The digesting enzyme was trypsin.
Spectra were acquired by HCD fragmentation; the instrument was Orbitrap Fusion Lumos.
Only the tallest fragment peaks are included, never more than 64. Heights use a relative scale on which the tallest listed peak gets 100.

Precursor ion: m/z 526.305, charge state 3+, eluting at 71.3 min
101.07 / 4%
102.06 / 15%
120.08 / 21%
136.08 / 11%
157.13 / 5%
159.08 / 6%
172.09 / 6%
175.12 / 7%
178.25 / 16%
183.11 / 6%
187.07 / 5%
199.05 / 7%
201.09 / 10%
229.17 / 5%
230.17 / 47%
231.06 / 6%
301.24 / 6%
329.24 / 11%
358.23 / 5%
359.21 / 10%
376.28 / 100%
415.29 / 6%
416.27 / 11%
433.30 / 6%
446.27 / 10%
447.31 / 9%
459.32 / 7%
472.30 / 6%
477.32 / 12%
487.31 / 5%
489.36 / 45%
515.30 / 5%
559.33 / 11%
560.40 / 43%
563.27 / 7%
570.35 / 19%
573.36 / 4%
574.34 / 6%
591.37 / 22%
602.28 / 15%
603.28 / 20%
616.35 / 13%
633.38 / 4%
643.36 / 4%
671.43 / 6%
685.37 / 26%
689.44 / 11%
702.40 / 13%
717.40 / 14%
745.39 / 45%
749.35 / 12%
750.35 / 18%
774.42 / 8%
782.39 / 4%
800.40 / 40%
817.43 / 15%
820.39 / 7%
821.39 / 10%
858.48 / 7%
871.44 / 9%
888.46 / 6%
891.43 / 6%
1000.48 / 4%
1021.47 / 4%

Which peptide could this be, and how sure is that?
[TMT6plex]-ELSGELQNTK[TMT6plex], probability 99%

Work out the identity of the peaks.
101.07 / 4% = Q immonium
102.06 / 15% = E immonium
120.08 / 21% = none
136.08 / 11% = none
157.13 / 5% = none
159.08 / 6% = none
172.09 / 6% = none
175.12 / 7% = none
178.25 / 16% = none
183.11 / 6% = none
187.07 / 5% = none
199.05 / 7% = none
201.09 / 10% = none
229.17 / 5% = none
230.17 / 47% = cleaved tag
231.06 / 6% = none
301.24 / 6% = none
329.24 / 11% = none
358.23 / 5% = none
359.21 / 10% = b1
376.28 / 100% = y1
415.29 / 6% = none
416.27 / 11% = none
433.30 / 6% = none
446.27 / 10% = none
447.31 / 9% = none
459.32 / 7% = y2-H2O
472.30 / 6% = b2
477.32 / 12% = y2
487.31 / 5% = none
489.36 / 45% = none
515.30 / 5% = none
559.33 / 11% = b3
560.40 / 43% = none
563.27 / 7% = none
570.35 / 19% = none
573.36 / 4% = y3-H2O
574.34 / 6% = y3-NH3
591.37 / 22% = y3
602.28 / 15% = none
603.28 / 20% = none
616.35 / 13% = b4
633.38 / 4% = none
643.36 / 4% = none
671.43 / 6% = none
685.37 / 26% = none
689.44 / 11% = none
702.40 / 13% = y4-NH3
717.40 / 14% = a5
745.39 / 45% = b5
749.35 / 12% = none
750.35 / 18% = none
774.42 / 8% = none
782.39 / 4% = none
800.40 / 40% = none
817.43 / 15% = none
820.39 / 7% = none
821.39 / 10% = none
858.48 / 7% = b6
871.44 / 9% = none
888.46 / 6% = none
891.43 / 6% = none
1000.48 / 4% = none
1021.47 / 4% = none

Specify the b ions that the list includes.
b1, b2, b3, b4, b5 and b6.

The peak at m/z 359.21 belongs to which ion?
m/z 359.21 is labelled b1, which refers to the first residue (E), charge 1+.

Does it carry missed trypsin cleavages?
None present.